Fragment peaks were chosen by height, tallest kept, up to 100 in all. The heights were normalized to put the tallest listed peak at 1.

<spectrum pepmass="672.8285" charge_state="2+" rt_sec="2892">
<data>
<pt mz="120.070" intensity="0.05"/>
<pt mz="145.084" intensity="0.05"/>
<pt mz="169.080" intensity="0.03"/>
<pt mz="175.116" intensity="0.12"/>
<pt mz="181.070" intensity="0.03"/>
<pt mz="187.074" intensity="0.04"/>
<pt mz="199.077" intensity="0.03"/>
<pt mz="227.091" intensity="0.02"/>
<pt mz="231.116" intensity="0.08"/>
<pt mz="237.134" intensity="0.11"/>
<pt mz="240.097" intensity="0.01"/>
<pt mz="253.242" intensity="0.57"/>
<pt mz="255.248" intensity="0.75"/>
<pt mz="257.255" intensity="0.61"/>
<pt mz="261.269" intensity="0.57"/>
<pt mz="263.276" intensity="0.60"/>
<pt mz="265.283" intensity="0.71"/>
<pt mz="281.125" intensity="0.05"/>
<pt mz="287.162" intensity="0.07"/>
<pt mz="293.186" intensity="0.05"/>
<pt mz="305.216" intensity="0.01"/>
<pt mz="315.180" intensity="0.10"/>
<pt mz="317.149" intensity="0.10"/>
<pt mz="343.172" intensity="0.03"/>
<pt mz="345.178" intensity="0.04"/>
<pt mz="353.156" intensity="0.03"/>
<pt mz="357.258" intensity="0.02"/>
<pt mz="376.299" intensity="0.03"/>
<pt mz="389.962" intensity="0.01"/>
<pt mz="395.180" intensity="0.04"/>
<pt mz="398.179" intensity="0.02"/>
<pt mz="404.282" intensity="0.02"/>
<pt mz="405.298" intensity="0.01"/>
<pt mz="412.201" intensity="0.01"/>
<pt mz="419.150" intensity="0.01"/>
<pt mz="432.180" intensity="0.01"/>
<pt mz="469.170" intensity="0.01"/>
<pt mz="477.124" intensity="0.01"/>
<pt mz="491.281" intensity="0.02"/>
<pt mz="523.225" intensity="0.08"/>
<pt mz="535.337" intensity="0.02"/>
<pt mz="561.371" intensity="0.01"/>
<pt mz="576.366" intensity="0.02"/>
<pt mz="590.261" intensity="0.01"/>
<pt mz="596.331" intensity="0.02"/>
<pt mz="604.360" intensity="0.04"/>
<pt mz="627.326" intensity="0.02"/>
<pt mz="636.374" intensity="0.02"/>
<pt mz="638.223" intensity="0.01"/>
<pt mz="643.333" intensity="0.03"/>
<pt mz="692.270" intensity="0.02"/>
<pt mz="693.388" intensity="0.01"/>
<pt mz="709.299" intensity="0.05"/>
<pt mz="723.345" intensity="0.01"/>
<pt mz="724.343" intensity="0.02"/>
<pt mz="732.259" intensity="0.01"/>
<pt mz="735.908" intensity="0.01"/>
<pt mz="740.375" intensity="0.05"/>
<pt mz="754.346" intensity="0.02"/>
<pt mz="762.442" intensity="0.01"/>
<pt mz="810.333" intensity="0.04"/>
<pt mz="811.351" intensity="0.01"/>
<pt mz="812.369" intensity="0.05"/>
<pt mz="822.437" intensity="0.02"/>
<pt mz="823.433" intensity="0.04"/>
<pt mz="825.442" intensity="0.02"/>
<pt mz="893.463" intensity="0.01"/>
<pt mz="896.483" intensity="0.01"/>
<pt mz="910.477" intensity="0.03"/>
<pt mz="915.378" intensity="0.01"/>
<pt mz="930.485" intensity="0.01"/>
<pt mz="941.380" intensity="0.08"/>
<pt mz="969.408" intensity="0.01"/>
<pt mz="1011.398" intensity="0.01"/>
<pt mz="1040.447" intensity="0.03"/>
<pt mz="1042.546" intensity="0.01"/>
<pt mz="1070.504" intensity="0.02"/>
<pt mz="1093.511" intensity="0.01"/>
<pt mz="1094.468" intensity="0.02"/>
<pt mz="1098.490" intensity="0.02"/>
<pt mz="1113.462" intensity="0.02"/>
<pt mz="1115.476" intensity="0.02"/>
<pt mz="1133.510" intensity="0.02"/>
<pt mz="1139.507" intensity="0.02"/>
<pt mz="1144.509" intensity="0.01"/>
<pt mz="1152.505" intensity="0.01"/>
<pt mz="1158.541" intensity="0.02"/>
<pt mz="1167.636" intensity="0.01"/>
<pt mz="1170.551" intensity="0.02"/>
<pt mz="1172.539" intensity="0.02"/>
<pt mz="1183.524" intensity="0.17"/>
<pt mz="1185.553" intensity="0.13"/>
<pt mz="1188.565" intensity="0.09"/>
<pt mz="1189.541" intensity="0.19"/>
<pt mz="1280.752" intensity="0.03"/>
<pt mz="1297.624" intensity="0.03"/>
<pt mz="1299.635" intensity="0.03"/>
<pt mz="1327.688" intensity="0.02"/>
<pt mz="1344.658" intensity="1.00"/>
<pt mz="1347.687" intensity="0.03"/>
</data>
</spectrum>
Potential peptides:
* [TMTpro]-VMTGESC[Carbamidomethyl]TR (prob. 90%)
Elemental formula: C47[13C]7H94N14[15N]2O19S2; Order taken from the database: S6-T8
What each peak is: 175.116: y1, 305.216: tag ion, 404.282: b1, 523.225: y4, 636.374: b3, 692.270: y6-NH3, 693.388: b4, 709.299: y6, 810.333: y7, 822.437: b5, 941.380: y8, 1170.551: b8, 1344.658: prec

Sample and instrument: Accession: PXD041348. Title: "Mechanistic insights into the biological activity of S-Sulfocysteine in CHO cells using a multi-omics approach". The sample originates from Cricetulus griseus. Conditions of this sample: run type: fraction series; strain: CHO-K1 GS; material: cells; extract: tryptic peptides, high pH reversed-phase fraction; fraction: fraction 2. Proteolytic enzyme: trypsin. MS instrument: timsTOF Pro.